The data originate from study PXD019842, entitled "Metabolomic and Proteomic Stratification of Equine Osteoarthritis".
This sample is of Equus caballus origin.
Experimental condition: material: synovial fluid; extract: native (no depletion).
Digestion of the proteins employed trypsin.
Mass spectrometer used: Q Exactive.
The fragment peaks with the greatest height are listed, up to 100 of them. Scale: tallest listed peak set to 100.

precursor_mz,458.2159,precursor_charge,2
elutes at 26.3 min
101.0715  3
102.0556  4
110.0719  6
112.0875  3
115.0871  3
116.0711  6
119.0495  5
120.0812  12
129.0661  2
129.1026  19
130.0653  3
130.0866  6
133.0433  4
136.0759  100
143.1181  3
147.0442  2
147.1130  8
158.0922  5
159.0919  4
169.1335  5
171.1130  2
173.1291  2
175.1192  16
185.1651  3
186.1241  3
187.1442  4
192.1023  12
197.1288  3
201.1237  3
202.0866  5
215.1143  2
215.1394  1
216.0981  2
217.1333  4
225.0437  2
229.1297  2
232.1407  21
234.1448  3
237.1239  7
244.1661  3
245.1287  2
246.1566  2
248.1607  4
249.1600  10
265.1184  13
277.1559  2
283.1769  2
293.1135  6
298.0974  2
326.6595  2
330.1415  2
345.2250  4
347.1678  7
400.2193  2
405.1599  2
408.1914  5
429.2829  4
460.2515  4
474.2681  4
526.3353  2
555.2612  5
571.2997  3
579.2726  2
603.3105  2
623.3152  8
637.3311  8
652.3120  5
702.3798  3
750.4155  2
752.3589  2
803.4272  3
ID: YEYLN(deam)GR
Probability: 99%
Molecular formula: C41H58N10O14
Monoisotopic mass: 914.4134 Da
Cleavages seen: 6 of 6
From protein: Plasminogen (PLG, P80010)
Location: 260-266
Species: Equus caballus
Measured neutral mass: 914.417 Da
Labelled peaks: 102.0556 (imm. E) | 112.0875 (imm. R-NH3) | 136.0759 (imm. Y) | 158.0922 (y1-NH3) | 175.1192 (y1) | 215.1143 (y2-NH3) | 232.1407 (y2) | 249.1600 (int YL-CO) | 265.1184 (a2) | 277.1559 (int YL) | 293.1135 (b2) | 330.1415 (y3-NH3) | 347.1678 (y3) | 460.2515 (y4) | 623.3152 (y5) | 752.3589 (y6)